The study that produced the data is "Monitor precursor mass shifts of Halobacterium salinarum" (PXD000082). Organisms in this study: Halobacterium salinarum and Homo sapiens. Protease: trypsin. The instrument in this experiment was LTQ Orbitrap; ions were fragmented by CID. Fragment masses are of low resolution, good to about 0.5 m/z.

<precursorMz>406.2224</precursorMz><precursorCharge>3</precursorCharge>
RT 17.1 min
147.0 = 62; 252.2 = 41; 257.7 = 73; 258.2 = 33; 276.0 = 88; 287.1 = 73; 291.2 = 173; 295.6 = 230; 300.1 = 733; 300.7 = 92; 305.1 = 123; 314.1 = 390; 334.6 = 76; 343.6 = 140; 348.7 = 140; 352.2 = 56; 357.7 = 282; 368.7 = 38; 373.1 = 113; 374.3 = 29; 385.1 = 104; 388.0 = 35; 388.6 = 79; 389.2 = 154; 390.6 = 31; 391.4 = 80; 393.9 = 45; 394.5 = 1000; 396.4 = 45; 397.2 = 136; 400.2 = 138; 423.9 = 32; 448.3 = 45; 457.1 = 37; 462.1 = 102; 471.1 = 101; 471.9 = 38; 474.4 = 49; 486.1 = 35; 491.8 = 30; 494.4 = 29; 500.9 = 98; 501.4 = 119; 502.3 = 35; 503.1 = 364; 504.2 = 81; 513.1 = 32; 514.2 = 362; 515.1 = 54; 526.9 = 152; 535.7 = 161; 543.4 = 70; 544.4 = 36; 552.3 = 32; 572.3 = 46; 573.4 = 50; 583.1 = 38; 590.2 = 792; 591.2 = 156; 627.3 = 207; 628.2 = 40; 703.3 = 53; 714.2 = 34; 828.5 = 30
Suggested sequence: IRDELSNIEK - 0.99
Theoretical neutral mass: 1215.6459 Da
Precursor mass error: -0.4 ppm
Share of listed intensity explained: 54%
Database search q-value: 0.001
From protein: GTPase HflX (hflX2, A0A510N6I8)
Residues: 168-177
Species: Halobacterium salinarum
Precursor neutral mass: 1215.645 Da
Stretches of unproven order: none
Marked peaks: 147.0 (y1+); 276.0 (y2+); 295.6 (y5++); 305.1 (b5-H2O++); 314.1 (b5++); 348.7 (b6-H2O++); 352.2 (y6++); 357.7 (b6++); 385.1 (b3+); 389.2 (y3+); 400.2 (prec-H2O+++); 462.1 (b8-H2O++); 471.1 (b8++); 474.4 (y8++); 503.1 (y4+); 504.2 (y4+ isotope); 514.2 (b4+); 515.1 (b4+ isotope); 526.9 (b9-H2O++); 535.7 (b9++); 552.3 (y9++); 572.3 (y5-H2O+); 590.2 (y5+); 591.2 (y5+ isotope); 627.3 (b5+); 628.2 (b5+ isotope); 703.3 (y6+); 714.2 (b6+)